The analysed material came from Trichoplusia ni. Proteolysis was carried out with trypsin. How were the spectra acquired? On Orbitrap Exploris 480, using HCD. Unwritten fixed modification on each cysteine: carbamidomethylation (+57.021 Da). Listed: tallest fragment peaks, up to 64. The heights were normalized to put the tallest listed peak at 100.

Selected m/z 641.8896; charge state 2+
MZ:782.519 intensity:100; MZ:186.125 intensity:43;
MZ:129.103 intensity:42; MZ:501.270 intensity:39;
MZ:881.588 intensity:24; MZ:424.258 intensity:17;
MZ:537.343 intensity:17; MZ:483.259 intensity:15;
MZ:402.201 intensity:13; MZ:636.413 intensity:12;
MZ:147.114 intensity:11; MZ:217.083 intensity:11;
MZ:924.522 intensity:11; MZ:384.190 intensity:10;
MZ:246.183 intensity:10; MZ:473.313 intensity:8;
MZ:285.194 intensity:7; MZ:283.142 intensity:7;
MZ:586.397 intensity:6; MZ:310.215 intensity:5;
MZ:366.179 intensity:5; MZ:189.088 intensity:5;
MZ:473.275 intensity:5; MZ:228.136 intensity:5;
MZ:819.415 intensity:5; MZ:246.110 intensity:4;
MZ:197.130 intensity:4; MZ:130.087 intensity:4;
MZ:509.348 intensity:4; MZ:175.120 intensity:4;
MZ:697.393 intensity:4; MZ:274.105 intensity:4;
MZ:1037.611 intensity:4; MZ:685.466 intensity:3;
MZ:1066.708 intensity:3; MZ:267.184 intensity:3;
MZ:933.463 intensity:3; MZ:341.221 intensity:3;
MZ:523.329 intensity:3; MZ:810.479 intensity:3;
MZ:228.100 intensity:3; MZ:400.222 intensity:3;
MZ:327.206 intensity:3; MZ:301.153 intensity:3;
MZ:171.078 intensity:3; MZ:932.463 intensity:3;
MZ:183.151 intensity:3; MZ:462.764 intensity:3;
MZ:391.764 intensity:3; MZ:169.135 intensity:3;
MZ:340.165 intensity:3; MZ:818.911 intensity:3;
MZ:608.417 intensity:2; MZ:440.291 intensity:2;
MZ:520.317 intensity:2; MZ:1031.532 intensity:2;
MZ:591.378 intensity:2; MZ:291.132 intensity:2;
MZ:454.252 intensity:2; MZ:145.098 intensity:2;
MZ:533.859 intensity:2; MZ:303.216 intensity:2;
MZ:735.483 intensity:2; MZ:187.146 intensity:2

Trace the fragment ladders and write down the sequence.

Taking the precursor at m/z 641.8896 with its charge of 2+, we get a neutral mass of 1281.765 Da.

Beginning at water plus a proton (19.018), read the y ions from the C-terminus:
y1 147.114: +128.096 = K
y2 246.183: +99.069 = V
y4 473.313: +227.130 = a mass that would fit A + R, or L/I + N, or Q + V
y5 586.397: +113.084 = L/I
y6 685.466: +99.069 = V
y7 782.519: +97.053 = P
y8 881.588: +99.069 = V
y10 1066.708: +185.120 = a mass that would fit G + K
Last y ion to whole peptide (MH+): 216.06 = a mass that would fit D + T, or E + S

b ladder, read from the N-terminal end, beginning with a proton (1.007):
b2 217.083: +216.076 = a mass that would fit D + T, or E + S
b3 274.105: +57.022 = G
b4 402.201: +128.096 = K
b5 501.270: +99.069 = V
b7 697.393: +196.123 = a mass that would fit P + V
b8 810.479: +113.086 = L/I
b9 924.522: +114.043 = N
b10 1037.611: +113.089 = L/I
Subtracting water and the last b ion from MH+: 227.15 = a mass that would fit A + R, or K + V

These steps get as far as [216.076]GKVPVLNLVK, leaving the gaps open. L is written for L/I.

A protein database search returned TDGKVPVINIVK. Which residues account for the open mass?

- TD: calculated 216.075, observed 216.076
Peptide mass: 1281.766 Da (calculated).

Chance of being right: 99%
Ion assignments: 782.519 -> y7 | 186.125 -> int(GK) | 129.103 -> y1-H2O | 501.270 -> b5 | 881.588 -> y8 | 424.258 -> int(PVIN) | 537.343 -> int(PVINI) | 483.259 -> b5-H2O | 402.201 -> b4 | 636.413 -> int(PVINIV) | 147.114 -> y1 | 217.083 -> b2 | 924.522 -> b9 | 384.190 -> b4-H2O | 246.183 -> y2 | 473.313 -> y4 | 285.194 -> int(GKV) | 586.397 -> y5 | 310.215 -> int(PVI) | 189.088 -> a2 | 473.275 -> a5 | 228.136 -> int(IN) | 246.110 -> a3 | 197.130 -> int(VP) | 130.087 -> y1-NH3 | 697.393 -> b7 | 274.105 -> b3 | 1037.611 -> b10 | 685.466 -> y6 | 1066.708 -> y10 | 341.221 -> int(INI) | 810.479 -> b8 | 400.222 -> int(DGKV) | 327.206 -> int(VIN) | 301.153 -> int(DGK) | 462.764 -> b9 2+ | 391.764 -> y7 2+ | 169.135 -> int(VP-CO) | 440.291 -> int(VINI) | 454.252 -> b9-NH3 2+ | 533.859 -> y10 2+